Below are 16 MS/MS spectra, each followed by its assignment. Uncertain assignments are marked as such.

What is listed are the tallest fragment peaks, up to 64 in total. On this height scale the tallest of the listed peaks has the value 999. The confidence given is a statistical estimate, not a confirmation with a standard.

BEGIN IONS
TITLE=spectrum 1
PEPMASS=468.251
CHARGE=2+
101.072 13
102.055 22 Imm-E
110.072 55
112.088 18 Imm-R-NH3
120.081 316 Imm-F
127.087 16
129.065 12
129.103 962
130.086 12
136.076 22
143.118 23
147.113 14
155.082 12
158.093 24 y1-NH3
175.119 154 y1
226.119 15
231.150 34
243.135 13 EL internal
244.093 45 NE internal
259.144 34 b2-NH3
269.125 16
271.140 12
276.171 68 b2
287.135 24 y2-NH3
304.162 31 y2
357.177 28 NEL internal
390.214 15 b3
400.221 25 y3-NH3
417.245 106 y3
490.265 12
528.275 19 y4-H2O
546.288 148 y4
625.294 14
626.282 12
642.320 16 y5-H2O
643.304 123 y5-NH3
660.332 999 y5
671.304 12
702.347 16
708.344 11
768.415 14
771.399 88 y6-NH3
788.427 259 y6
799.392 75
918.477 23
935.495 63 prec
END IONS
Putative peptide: FKNELER, 99%
Modifications: none; Explained intensity: 65%; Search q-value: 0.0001; Residues the ladder does not order: none

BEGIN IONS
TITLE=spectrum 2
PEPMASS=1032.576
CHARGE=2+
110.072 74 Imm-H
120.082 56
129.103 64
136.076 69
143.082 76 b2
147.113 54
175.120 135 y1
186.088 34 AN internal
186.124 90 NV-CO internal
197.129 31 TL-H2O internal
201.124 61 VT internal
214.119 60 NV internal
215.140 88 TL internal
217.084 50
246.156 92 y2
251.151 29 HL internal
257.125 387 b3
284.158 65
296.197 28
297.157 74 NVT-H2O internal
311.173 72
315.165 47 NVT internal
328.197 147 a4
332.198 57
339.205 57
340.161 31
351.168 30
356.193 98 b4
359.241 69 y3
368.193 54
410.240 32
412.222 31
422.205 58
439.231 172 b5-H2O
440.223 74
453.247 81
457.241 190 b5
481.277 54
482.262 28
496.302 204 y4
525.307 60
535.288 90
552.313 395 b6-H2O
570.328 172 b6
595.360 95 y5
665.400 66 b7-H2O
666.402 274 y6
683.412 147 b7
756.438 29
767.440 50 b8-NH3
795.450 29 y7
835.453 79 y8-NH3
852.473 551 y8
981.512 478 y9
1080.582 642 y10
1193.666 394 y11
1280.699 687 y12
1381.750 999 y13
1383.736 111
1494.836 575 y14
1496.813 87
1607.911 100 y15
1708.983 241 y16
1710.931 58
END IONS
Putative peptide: AANVTLLTSLVEGEAVHLAR, 99%
Modifications: none; Explained intensity: 85%; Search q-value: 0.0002; Residues the ladder does not order: none

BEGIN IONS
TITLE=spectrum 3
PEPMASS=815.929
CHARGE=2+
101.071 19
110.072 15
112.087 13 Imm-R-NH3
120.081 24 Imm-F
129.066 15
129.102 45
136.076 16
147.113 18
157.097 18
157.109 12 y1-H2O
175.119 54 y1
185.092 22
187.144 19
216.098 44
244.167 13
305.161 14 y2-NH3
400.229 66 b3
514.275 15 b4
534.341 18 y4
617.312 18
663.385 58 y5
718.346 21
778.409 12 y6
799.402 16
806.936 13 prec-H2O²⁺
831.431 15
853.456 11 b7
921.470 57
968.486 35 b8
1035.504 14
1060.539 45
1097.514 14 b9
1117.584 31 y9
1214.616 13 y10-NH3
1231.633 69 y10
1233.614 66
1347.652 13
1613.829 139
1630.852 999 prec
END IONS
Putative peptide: RKDNPIEDELVFR, 99%
Modifications: none; Explained intensity: 69%; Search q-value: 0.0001; Taxon: Homo sapiens; Residues the ladder does not order: R1-D3, P5-E7, L10-F12

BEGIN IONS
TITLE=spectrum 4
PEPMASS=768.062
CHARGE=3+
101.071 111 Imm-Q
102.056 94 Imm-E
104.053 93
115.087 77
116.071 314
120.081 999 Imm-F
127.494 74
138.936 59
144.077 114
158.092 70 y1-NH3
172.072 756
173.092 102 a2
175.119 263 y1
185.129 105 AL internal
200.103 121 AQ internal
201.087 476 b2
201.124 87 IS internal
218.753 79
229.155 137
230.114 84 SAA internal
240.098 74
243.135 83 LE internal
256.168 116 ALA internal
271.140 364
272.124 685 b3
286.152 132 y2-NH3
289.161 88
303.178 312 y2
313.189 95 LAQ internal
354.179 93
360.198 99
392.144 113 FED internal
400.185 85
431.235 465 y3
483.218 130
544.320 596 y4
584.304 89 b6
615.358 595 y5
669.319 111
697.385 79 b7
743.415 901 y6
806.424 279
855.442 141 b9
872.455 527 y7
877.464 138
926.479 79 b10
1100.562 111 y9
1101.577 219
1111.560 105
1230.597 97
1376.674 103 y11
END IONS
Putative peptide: AEALAQISAAFEDLEQALQQR, 99%
Modifications: none; Explained intensity: 68%; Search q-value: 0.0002; Taxon: Homo sapiens; Residues the ladder does not order: A1-E2, L4-Q6, S8-A9, F11-E12, D13-L14

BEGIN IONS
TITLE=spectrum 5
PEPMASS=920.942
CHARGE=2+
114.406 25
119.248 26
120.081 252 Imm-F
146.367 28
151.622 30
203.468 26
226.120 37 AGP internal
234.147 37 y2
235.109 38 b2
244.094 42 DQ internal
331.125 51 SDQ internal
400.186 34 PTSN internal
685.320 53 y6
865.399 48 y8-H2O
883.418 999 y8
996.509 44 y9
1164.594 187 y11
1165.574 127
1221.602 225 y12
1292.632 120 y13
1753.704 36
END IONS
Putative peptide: FSDQAAGPAIPTSNSYSK, 90%
Modifications: none; Explained intensity: 88%; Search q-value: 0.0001; Taxon: Homo sapiens; Residues the ladder does not order: F1-S2, D3-A5, P8-A9, P11-T12, S13-Y16, S17-K18

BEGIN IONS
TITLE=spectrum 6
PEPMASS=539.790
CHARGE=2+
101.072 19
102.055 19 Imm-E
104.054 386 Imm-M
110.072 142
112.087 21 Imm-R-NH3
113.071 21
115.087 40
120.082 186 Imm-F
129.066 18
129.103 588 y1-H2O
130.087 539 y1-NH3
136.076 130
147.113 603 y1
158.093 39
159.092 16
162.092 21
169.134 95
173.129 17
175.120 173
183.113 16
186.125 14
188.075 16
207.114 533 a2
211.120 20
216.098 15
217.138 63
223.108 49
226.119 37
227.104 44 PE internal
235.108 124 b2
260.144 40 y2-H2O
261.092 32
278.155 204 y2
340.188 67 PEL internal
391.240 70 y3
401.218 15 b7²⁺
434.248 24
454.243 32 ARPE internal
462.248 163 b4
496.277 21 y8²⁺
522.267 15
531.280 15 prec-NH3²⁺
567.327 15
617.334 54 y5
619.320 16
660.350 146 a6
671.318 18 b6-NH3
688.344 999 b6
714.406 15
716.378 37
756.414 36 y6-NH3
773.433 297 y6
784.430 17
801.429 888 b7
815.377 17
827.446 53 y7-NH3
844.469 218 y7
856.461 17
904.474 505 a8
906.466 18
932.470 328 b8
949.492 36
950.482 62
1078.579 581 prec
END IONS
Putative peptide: SFARPELMK, 99%
Modifications: none; Explained intensity: 86%; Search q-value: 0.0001; Taxon: Homo sapiens; Residues the ladder does not order: P5-E6

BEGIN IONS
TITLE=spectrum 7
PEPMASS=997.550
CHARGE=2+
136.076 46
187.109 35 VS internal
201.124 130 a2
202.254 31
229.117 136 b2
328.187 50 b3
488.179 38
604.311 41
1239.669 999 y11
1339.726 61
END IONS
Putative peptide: DLVSLQVPEEQVLNAALR, 60%

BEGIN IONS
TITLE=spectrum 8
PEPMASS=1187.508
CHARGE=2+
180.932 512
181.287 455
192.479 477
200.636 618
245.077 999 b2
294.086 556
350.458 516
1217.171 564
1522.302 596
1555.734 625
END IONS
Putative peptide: DEMEEWSASEAMLFEEALEK, 60%

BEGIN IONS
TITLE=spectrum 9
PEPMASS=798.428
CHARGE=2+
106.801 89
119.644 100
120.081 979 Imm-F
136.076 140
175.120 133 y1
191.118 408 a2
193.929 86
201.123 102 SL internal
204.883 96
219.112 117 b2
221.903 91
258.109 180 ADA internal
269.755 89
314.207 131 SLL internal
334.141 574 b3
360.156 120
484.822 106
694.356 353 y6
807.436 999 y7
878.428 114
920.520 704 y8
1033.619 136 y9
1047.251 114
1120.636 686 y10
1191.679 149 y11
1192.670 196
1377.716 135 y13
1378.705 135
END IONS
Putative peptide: FADAASLLLSLMTSR, 99%
Modifications: none; Explained intensity: 80%; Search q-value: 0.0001; Taxon: Homo sapiens; Residues the ladder does not order: F1-A2, S10-S14

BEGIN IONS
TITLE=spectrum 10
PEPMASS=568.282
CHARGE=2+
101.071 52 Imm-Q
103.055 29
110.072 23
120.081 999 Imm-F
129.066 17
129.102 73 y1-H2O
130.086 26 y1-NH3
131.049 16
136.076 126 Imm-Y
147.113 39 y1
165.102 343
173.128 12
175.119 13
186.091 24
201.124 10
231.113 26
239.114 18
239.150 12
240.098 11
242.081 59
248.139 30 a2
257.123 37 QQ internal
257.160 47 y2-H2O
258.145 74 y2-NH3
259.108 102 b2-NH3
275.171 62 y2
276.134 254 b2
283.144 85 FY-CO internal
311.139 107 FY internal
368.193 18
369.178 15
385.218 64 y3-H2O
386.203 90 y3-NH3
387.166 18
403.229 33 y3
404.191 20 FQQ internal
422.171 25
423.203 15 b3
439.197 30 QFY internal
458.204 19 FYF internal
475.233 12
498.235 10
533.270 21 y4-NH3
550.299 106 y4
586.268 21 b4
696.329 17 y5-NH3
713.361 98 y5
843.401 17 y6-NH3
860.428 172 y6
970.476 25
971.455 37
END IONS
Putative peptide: FQFYFQQK, 99%
Modifications: none; Explained intensity: 79%; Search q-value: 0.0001; Taxon: Homo sapiens; Residues the ladder does not order: F1-Q2

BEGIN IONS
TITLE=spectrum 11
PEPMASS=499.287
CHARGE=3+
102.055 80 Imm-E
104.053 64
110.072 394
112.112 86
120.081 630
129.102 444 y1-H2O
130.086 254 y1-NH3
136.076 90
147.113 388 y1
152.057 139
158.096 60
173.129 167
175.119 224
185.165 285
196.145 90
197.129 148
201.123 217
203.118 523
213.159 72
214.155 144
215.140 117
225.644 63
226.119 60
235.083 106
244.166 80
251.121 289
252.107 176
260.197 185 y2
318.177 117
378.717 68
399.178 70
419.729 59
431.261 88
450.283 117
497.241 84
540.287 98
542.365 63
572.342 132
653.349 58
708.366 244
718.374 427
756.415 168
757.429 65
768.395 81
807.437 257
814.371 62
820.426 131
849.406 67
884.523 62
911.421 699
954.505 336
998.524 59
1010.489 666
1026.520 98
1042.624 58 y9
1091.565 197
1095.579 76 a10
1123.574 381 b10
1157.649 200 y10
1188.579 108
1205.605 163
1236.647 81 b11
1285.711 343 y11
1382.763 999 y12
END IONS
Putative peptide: IPQDRPTSEVLLK, 99%
Modifications: none; Explained intensity: 28%; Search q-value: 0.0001; Taxon: Homo sapiens; Residues the ladder does not order: R5-V10

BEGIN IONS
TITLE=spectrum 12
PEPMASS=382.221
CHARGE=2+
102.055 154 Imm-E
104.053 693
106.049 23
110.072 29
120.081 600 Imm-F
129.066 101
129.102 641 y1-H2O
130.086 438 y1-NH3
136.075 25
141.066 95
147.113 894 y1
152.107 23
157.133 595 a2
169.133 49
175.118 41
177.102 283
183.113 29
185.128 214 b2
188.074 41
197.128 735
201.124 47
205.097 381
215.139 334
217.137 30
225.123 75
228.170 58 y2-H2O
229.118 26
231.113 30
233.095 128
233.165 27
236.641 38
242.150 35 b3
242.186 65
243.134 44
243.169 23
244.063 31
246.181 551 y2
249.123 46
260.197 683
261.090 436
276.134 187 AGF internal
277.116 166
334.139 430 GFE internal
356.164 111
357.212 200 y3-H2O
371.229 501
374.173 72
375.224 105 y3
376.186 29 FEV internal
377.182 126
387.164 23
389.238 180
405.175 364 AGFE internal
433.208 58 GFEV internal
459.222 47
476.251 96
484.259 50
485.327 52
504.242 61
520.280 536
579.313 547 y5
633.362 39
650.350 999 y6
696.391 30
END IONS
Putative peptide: IAGFEVK, 98%
Modifications: none; Explained intensity: 51%; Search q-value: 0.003; Taxon: Homo sapiens; Residues the ladder does not order: none

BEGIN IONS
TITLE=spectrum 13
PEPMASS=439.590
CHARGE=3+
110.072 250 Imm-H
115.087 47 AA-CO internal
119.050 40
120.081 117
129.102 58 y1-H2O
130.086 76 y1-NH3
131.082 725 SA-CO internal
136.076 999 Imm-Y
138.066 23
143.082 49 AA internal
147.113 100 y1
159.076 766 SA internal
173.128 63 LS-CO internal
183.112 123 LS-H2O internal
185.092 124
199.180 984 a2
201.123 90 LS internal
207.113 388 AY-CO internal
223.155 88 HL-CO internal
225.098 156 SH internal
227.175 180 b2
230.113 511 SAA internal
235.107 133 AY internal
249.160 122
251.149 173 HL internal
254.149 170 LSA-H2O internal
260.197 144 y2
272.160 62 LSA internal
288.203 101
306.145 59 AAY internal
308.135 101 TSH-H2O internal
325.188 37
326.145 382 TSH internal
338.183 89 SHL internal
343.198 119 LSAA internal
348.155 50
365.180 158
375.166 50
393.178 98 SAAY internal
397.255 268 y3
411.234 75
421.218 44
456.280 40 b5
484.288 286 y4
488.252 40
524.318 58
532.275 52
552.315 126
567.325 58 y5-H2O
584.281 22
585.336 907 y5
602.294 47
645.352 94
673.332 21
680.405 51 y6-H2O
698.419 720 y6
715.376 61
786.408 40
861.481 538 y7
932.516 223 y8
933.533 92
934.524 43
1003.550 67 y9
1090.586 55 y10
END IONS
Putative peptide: LLSAAYITSHLK, 99%
Modifications: none; Explained intensity: 86%; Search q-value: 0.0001; Taxon: Homo sapiens; Residues the ladder does not order: none

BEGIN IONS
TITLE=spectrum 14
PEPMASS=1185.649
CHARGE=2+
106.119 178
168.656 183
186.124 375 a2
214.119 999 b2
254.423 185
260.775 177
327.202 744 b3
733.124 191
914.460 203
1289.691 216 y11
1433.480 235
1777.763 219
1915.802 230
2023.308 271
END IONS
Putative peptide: NVILEVNEAVLTESMIQNLIK, 60%

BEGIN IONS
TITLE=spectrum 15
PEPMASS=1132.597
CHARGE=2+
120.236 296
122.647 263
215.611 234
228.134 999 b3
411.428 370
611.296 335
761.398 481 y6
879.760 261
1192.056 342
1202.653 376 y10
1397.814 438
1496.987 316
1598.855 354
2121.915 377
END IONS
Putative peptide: GVAALQNNFFITNLMDVLQR, 60%

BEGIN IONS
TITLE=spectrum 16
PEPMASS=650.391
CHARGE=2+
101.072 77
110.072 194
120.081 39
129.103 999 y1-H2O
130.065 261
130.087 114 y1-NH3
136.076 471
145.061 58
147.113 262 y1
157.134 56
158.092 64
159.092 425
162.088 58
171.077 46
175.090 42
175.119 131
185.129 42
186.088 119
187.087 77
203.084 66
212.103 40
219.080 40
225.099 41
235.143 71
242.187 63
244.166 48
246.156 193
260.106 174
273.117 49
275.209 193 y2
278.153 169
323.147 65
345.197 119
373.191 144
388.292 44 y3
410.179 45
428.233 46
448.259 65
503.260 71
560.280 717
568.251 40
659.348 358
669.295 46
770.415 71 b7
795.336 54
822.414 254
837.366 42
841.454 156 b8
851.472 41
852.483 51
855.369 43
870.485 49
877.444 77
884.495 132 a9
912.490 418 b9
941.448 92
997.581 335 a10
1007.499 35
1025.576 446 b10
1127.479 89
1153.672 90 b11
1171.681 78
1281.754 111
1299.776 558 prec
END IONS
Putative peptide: ERNGLSLAALKK, 85%
Modifications: none; Explained intensity: 39%; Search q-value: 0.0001; Taxon: Homo sapiens; Residues the ladder does not order: E1-L7

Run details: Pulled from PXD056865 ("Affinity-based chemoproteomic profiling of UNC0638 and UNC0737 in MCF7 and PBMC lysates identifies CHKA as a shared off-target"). Sample organism: Homo sapiens. Affinity-based chemoproteomics was used to find protein targets of the G9a/GLP inhibitor UNC0638 and its inactive control UNC0737. A biotinylated UNC0638 analogue on streptavidin beads enriched binders from MCF7 or PBMC lysates pre-incubated with DMSO, UNC0638 or UNC0737 as competitors. Proteins were proteolysed with trypsin. Recorded on Q Exactive. Fragments with a clear isotope pattern were recalculated as singly charged ions.